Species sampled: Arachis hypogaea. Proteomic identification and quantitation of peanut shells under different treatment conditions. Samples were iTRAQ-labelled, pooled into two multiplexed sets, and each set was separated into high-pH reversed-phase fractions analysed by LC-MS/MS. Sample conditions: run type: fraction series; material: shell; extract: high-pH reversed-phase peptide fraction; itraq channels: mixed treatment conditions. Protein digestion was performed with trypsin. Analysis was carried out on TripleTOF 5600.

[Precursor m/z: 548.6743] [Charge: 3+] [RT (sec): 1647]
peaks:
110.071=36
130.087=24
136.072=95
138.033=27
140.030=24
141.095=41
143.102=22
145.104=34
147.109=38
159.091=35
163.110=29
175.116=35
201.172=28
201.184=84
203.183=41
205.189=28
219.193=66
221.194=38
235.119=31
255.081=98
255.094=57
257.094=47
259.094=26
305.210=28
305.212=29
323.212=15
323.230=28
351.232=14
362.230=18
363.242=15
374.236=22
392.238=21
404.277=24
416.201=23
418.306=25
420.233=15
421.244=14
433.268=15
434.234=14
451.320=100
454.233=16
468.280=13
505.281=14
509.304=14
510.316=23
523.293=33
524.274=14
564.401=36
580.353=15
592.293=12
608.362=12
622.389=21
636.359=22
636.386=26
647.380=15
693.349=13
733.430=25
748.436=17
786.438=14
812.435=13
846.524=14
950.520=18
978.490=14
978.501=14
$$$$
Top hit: [+304.2054]-SMLPLPHLK[+304.2054]
How sure: 99%
Elemental formula: C62[13C]14H130N18[15N]2O17S
Error: -2.6 ppm
Share of listed intensity explained: 18%
Stretches of unproven order: L5-P6
Marked peaks:
ion	m/z
Imm-H	110.071
whole tag	305.212
y3++	351.232
b1	392.238
y1	451.320
b2-H2O	505.281
b2	523.293
y2	564.401
b3	636.359
b4	733.430